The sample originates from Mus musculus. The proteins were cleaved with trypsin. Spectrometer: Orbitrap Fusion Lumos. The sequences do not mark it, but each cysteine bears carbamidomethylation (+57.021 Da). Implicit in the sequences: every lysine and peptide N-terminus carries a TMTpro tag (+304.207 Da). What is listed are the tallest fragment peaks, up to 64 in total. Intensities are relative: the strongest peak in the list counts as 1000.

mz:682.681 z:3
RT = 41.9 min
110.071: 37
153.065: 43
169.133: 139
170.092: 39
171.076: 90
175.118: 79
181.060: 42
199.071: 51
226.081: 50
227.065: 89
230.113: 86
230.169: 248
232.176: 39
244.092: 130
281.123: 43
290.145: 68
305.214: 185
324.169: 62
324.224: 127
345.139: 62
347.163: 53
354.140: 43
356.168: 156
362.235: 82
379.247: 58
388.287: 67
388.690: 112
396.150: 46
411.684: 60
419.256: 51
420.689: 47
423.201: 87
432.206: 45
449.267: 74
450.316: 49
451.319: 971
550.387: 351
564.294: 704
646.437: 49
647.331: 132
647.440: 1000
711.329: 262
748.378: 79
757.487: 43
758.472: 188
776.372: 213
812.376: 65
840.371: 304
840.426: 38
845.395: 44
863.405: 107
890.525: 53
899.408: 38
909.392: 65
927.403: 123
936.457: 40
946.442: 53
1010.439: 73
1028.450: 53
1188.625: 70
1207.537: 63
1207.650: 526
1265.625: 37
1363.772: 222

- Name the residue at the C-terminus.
  Residue: lysine (K).

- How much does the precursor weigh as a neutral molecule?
  With 1.00728 as the proton mass, (m/z − 1.00728) × 3 = 2045.021 Da.

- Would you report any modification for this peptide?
  Yes. Modification(s): oxidation on M4.

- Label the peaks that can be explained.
  647.44 y3
451.32 y1
564.29 b3
550.39 y2
840.37 b5
711.33 b4
776.37 b5-CH4SO
758.47 y4-NH3
305.21 whole tag
647.33 b4-CH4SO
244.09 internal QD
324.22 y3(2+)
927.40 b6
863.41 b6-CH4SO
230.11 internal TQ
362.24 b1
449.27 b2
1010.44 b7-H2O
812.38 a5
909.39 b6-H2O
1207.54 b9-CH4SO
345.14 internal TQD
890.53 y5
1028.45 b7
757.49 y4-H2O
899.41 a6

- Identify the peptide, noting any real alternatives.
  * GSDM[Oxidation]ESTQDQPVK [confident, 99%]

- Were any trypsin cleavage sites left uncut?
  Zero missed sites.